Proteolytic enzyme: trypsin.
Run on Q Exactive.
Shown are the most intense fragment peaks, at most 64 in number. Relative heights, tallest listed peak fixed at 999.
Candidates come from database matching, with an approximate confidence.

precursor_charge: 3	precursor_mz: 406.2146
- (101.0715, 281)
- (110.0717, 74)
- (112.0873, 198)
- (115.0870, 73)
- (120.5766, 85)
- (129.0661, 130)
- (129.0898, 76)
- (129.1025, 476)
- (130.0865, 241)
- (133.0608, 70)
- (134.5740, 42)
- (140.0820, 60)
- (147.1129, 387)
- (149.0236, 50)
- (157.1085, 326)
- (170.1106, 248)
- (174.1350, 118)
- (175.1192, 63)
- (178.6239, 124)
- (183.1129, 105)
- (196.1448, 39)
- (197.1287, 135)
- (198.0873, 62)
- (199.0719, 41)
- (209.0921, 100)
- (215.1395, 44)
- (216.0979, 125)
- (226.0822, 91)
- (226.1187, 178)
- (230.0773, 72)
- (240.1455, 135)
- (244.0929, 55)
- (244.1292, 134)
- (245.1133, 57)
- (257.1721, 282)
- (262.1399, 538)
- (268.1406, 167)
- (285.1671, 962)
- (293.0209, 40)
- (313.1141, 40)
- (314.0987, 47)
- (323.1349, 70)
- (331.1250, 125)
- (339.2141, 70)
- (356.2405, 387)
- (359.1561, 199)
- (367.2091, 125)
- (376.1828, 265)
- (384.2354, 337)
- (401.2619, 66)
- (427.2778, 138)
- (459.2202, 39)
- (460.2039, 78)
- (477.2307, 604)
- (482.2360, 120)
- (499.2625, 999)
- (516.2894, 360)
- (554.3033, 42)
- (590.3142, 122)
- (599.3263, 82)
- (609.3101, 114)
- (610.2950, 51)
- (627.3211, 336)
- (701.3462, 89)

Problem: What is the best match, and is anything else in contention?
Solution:
- RQVDQLTNDK	99%

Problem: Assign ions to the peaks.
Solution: 101.0715 = Q immonium, 112.0873 = R-NH3 immonium, 129.1025 = y1-H2O, 130.0865 = y1-NH3, 134.5740 = b2-NH3++, 147.1129 = y1, 197.1287 = internal LT-H2O, 198.0873 = internal TN-H2O, 215.1395 = internal LT, 216.0979 = internal TN, 230.0773 = internal ND, 244.0929 = internal DQ, 244.1292 = y2-H2O, 245.1133 = y2-NH3, 257.1721 = a2, 262.1399 = y2, 268.1406 = b2-NH3, 285.1671 = b2, 313.1141 = internal TND-H2O, 331.1250 = internal TND, 356.2405 = a3, 359.1561 = y3-NH3, 367.2091 = b3-NH3, 376.1828 = y3, 384.2354 = b3, 459.2202 = y4-H2O, 460.2039 = y4-NH3, 477.2307 = y4, 482.2360 = b4-NH3, 499.2625 = b4, 590.3142 = y5, 599.3263 = a5, 609.3101 = b5-H2O, 610.2950 = b5-NH3, 627.3211 = b5, 701.3462 = y6-NH3

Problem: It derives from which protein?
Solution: Vimentin (Vim, P20152), residues 159 to 168.

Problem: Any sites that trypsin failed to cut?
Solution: Cleavage was missed after R1, for a total of 1.

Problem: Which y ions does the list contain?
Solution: y1, y2, y3, y4 and y5.